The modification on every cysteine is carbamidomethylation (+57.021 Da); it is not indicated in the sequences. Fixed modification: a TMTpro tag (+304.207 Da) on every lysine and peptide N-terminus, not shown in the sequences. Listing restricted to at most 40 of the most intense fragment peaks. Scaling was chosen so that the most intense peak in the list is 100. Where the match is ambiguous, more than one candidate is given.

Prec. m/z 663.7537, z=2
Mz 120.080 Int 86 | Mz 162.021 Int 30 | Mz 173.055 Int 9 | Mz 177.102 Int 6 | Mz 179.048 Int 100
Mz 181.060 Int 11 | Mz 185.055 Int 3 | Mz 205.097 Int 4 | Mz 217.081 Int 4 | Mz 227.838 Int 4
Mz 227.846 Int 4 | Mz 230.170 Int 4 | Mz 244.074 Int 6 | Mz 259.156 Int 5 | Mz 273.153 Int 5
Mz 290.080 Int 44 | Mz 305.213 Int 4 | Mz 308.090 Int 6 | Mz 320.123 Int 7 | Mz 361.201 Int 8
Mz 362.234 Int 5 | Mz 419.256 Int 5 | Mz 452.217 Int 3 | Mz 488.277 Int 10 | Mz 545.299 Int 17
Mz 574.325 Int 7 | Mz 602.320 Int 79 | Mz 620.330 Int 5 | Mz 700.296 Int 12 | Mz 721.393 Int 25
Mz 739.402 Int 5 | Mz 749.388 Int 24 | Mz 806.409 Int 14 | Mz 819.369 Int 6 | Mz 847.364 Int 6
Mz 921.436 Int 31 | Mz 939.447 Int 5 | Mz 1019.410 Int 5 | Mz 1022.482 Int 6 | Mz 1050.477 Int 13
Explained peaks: y1 +C at 179.048; y2 +E at 308.090; b1 +G at 362.234; b2 +G at 419.256; b5 +S(+79.97)GG at 700.296; b6 +F at 847.364; b8 +GD at 1019.410; y2-H2O at 290.080; b3-H3PO4 at 488.277; b4-H3PO4 at 545.299; b5-H3PO4 at 602.320; b6-H3PO4 at 749.388; b7-H3PO4 at 806.409; b8-H3PO4 at 921.436; b9-H3PO4 at 1050.477; a6 at 819.369; internal GD at 173.055; internal GF-CO at 177.102; internal GF at 205.097; internal FGD at 320.123; immonium F at 120.080; tag ion at 305.213
Likeliest peptide: GGS(+79.97)GGFGDEC
Confidence in the match: very high
Theoretical neutral mass: 1325.4920 Da | Matched intensity: 78% | Backbone bonds with an ion: 6 of 9 | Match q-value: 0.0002 | Source protein: Basal cell adhesion molecule (BCAM, P50895) | Protein positions: 619-628 | Species: Homo sapiens | Measured neutral mass: 1325.493 Da | Order not fixed by the main ion series: S3-G5, G7-D8

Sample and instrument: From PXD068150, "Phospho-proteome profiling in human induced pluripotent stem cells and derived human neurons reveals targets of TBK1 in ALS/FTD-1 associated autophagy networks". The sample was prepared from Homo sapiens. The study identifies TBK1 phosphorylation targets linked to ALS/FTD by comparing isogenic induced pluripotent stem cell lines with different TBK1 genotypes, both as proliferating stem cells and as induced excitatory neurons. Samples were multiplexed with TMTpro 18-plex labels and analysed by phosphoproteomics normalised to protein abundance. Recorded for this sample: method: TMTpro 18-plex, Orbitrap HCD MS2. Digestion of the proteins employed trypsin. Ion dissociation was performed by HCD.